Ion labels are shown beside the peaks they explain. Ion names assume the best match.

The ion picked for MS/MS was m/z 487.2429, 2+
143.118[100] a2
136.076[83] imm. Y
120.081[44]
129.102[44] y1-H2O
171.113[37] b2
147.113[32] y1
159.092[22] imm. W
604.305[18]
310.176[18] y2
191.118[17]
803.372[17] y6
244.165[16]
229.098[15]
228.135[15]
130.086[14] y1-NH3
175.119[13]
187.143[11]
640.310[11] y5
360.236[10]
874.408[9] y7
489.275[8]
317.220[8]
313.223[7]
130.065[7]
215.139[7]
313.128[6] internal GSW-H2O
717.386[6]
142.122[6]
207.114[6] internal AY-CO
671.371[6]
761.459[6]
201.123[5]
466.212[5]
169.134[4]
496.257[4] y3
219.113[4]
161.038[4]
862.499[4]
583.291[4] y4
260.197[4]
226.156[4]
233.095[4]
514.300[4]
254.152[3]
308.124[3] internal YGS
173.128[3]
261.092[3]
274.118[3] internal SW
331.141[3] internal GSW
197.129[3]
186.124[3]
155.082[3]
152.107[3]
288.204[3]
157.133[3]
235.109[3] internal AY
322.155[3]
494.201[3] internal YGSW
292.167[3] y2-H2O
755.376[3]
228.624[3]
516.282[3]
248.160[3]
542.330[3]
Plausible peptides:
1. VAYGSWYK | 0.99
Chemical formula: C48H64N10O12; Theoretical neutral mass: 972.4705 Da; Matched intensity: 58%; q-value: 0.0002; Source protein: Sulfotransferase (SULT1E1, F1NMA2); Location: 166-173; Taxon: Gallus gallus; Measured neutral mass: 972.471 Da

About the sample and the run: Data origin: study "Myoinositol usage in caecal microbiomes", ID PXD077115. Sample source (organism): Gallus gallus. Conditions of this sample: material: enrichment culture cell pellet from caecal digesta; treatment: 13C-labelled myo-inositol, 1 mM; dose: 1 mM; time: 8 hour incubation; medium: anaerobic minimal medium, 39 °C. Digestion: trypsin. Precursors were fragmented using HCD; instrument: Q Exactive HF.